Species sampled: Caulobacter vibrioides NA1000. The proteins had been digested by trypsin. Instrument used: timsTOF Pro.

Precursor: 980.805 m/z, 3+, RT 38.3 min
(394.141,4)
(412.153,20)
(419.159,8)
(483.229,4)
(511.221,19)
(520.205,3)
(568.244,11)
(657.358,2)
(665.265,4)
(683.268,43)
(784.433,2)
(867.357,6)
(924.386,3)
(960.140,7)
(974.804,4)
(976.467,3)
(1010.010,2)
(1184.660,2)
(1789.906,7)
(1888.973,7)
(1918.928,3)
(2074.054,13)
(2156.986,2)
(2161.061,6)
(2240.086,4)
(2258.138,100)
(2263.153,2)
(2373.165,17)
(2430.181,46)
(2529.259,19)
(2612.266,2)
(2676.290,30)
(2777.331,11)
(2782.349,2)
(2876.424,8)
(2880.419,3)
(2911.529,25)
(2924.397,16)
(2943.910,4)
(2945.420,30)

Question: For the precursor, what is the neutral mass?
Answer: It is 2939.393 Da, since (m/z − 1.00728) × 3 gives that value.

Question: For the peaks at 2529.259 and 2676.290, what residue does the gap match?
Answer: Taking the difference yields 147.031, in agreement with methionine (M) with oxidation, residue mass 147.035.

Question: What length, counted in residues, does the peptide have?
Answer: Residues: 27.

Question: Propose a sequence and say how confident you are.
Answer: YTM[+15.9949]VGDPSGQVTNNFEIMRPGVGLADR
Certainty: near certain

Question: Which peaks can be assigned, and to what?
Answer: 2258.138 = y21; 2430.181 = y23; 683.268 = b6; 2676.290 = y25; 412.153 = b3; 2529.259 = y24; 511.221 = b4; 2373.165 = y22; 2074.054 = y19; 568.244 = b5; 2777.331 = y26; 419.159 = internal M[+15.9949]VGD; 1789.906 = y16; 1888.973 = y17; 867.357 = b8; 394.141 = b3-H2O; 974.804 = precursor-H2O 3+; 483.229 = a4; 665.265 = b6-H2O; 924.386 = b9; 2156.986 = b19; 784.433 = y8; 1184.660 = y11; 657.358 = y12 2+

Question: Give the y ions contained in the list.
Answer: y8, y11, y12, y16, y17, y19, y21, y22, y23, y24, y25 and y26.

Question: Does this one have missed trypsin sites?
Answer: None were missed.

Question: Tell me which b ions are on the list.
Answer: b3, b4, b5, b6, b8, b9 and b19.

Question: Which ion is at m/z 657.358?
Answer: The peak at m/z 657.358 is the ion y12 2+, which here means the last 12 residues (EIMRPGVGLADR), charge 2+.